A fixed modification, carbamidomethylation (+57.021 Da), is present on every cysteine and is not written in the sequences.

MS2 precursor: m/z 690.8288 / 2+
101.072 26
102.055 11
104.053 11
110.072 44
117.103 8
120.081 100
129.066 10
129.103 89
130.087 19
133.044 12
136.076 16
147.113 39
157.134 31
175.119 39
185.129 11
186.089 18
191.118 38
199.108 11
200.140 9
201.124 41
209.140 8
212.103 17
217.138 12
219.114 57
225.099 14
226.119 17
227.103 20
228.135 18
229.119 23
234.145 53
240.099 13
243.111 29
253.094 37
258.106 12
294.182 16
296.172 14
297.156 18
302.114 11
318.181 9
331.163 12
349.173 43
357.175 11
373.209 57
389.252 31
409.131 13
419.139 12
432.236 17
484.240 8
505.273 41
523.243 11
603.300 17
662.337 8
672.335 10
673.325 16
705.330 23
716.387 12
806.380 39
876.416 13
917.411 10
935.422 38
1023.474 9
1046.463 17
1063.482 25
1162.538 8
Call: FAVQETGSEAWR
Confidence: 99%
Competing matches: none in contention
Elemental formula: C61H89N17O20
Bond coverage: 7 of 11
Observed mass: 1379.643 Da
Order not shown by the fragments: F1-A2, G7-E9, A10-W11
Peaks accounted for: 175.119 (y1) | 432.236 (y3) | 705.330 (y6) | 806.380 (y7) | 935.422 (y8) | 1063.482 (y9) | 219.114 (b2) | 318.181 (b3) | 917.411 (y8-H2O) | 1046.463 (y9-NH3) | 523.243 (y9-H2O++) | 191.118 (a2) | 357.175 (internal VQE) | 101.072 (immonium Q) | 102.055 (immonium E) | 120.081 (immonium F)

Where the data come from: The analysed material came from Neurospora crassa. The enzyme used for digestion was trypsin. The peptides were measured on Q Exactive.